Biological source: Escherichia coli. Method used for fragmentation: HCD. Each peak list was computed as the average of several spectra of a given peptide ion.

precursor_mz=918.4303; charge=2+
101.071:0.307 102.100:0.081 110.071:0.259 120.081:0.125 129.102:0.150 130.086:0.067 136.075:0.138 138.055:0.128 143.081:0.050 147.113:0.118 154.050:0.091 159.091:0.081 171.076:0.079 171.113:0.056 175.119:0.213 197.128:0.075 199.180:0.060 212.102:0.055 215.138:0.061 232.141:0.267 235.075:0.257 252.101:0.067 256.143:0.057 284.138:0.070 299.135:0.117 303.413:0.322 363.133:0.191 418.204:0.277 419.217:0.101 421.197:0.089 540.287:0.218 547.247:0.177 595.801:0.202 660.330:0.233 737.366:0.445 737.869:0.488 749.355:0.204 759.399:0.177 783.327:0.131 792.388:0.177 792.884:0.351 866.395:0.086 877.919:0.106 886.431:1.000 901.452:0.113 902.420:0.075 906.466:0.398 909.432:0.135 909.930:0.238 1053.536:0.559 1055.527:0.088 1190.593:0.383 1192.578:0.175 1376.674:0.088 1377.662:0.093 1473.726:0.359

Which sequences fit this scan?
SM(ox)QPWHFFVIEGEGR (confident)

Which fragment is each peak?
y1 +R = 175.119, y2 +G = 232.141, y4 +GE = 418.204, y5 +E = 547.247, y6 +I = 660.330, y7 +V = 759.399, y8 +F = 906.466, y9 +F = 1053.536, y10 +H = 1190.593, y10 2+ = 595.801, y11 +W = 1376.674, y12 +P = 1473.726, y12 2+ = 737.366, b2 +SM(ox) = 235.075, b3 +Q = 363.133, b6 +PWH = 783.327, y13-H2O 2+ = 792.388, y13-NH3 2+ = 792.884, y14-NH3 2+ = 866.395, b2-CH4SO = 171.076, b3-CH4SO = 299.135, prec-CH4SO 2+ = 886.431, prec-H2O 2+ = 909.432, internal PW-CO = 256.143, internal PW = 284.138, internal PWH = 421.197, imm Q = 101.071, imm H = 110.071, imm F = 120.081, imm W = 159.091, y12 2+ 13C = 737.869, prec-H2O 2+ 13C = 909.930, y11 13C = 1377.662

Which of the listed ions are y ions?
y1, y2, y4, y5, y6, y7, y8, y9, y10, y11 and y12.